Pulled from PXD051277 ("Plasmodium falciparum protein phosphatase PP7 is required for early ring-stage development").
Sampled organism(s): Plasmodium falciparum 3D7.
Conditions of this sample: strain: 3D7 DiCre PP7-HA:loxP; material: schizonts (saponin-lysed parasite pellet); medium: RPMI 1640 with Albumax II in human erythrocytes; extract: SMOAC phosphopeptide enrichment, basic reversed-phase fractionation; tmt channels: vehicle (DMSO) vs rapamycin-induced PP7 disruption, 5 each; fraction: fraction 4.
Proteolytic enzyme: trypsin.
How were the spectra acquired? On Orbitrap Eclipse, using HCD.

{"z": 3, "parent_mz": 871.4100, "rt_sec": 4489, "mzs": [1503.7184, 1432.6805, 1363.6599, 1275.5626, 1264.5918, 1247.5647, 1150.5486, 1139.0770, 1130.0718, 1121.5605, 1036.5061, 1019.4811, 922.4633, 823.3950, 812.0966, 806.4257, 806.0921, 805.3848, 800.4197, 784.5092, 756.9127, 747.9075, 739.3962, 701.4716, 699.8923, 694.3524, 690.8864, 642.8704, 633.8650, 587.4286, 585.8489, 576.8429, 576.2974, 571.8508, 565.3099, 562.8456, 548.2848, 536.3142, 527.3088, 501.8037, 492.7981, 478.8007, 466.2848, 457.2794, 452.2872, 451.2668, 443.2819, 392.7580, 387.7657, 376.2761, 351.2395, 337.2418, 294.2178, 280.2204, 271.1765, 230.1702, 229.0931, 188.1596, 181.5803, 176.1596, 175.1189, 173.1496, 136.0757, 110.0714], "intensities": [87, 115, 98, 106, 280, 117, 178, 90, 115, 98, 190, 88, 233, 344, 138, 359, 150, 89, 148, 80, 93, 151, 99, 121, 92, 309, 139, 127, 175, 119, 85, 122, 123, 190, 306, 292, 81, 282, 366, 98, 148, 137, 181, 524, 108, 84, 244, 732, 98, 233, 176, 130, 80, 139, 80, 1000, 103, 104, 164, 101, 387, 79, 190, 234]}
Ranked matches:
#1 [TMT6plex]-K[TMT6plex]NT[Phospho]EAS[Phospho]VNNNVEENYLR [99%]
Modified residues: a TMT 6/10/11-plex tag on the N-terminus, a TMT 6/10/11-plex tag on K1, phosphorylation on T3 and phosphorylation on S6 | Chemical formula: C98[13C]8H174N28[15N]2O42P2 | Intensity explained: 54% | Backbone bonds with an ion: 12 of 16 | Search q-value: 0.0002 | Protein's organism: Plasmodium falciparum
Peaks accounted for: imm(Y) at 136.0757, y1 at 175.1189, NN internal at 229.0931, whole tag at 230.1702, y2-17 at 271.1765, b1(2+) at 294.2178, b2(2+) at 351.2395, b3-98(2+) at 392.7580, y3 at 451.2668, b4-98(2+) at 457.2794, b5-98(2+) at 492.7981, y4-17 at 548.2848, y4 at 565.3099, b6-98(2+) at 576.2974, b1 at 587.4286, y5 at 694.3524, b2 at 701.4716, b3-98 at 784.5092, y6-18 at 805.3848, y6 at 823.3950, y7 at 922.4633, y8-17 at 1019.4811, y8 at 1036.5061, y9 at 1150.5486, y10-17 at 1247.5647, y10 at 1264.5918, y11 at 1363.6599, y12-98 at 1432.6805, y13-98 at 1503.7184